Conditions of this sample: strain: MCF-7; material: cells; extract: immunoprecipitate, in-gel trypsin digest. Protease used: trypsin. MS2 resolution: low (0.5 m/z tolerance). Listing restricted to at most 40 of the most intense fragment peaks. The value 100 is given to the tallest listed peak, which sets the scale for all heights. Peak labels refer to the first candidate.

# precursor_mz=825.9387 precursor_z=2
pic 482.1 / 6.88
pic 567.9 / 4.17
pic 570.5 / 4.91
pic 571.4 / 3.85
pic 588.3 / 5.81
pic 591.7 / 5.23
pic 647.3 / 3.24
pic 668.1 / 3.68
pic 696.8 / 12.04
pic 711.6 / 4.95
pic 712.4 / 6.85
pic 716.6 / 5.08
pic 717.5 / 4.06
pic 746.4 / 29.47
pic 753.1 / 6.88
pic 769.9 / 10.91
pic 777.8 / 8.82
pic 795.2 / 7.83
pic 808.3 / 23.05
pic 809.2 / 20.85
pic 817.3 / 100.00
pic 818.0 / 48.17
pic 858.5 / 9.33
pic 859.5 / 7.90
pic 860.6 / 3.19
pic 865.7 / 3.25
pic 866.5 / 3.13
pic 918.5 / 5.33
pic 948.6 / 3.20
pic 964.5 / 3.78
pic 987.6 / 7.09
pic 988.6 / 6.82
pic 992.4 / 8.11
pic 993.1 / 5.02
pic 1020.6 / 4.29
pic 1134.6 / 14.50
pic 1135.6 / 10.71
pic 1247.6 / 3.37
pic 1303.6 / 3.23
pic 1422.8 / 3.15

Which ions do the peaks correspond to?
mz,ion
588.3,y5
716.6,y6
858.5,y8
987.6,y9
1134.6,y10
567.9,y10²⁺
1247.6,y11
668.1,y12²⁺
711.6,y13²⁺
570.5,y5-H2O
647.3,b6-NH3
918.5,b9-NH3
1303.6,b12-NH3
817.3,prec-H2O²⁺
1135.6,y10 13C

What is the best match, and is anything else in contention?
QTSSIFEAAKQELAK (prob. 99%)

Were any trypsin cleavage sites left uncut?
Cleavage did not occur after K10; the total is 1.

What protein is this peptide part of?
Patatin-like phospholipase domain-containing protein 6 (PNPLA6, Q8IY17), residues 500 to 514.